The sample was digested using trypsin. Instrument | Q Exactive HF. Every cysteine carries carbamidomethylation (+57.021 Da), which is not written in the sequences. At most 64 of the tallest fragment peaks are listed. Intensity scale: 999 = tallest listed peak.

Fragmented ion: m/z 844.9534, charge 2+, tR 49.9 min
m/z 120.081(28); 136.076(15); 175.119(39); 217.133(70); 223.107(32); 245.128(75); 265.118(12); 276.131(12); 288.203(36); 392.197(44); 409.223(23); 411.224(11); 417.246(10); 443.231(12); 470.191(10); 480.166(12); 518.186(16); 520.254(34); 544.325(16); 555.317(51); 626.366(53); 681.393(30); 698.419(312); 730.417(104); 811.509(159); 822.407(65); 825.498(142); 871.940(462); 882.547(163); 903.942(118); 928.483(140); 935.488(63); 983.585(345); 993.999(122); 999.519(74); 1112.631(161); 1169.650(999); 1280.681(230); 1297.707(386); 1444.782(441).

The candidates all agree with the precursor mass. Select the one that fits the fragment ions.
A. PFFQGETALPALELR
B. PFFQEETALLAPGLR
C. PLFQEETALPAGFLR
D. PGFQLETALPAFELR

Choice A (PFFQGETALPALELR). In terms of matched b and y ions, the counts are 14 for A, 8 for B, 2 for C and 3 for D.

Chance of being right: 99%
Peaks accounted for:
* 1169.650 = y11
* 1444.782 = y13
* 1297.707 = y12
* 983.585 = y9
* 698.419 = y6
* 1280.681 = y12-NH3
* 882.547 = y8
* 1112.631 = y10
* 811.509 = y7
* 245.128 = b2
* 217.133 = a2
* 392.197 = b3
* 175.119 = y1
* 288.203 = y2
* 520.254 = b4
* 681.393 = y6-NH3
* 120.081 = immonium F
* 411.224 = internal PALE
* 417.246 = y3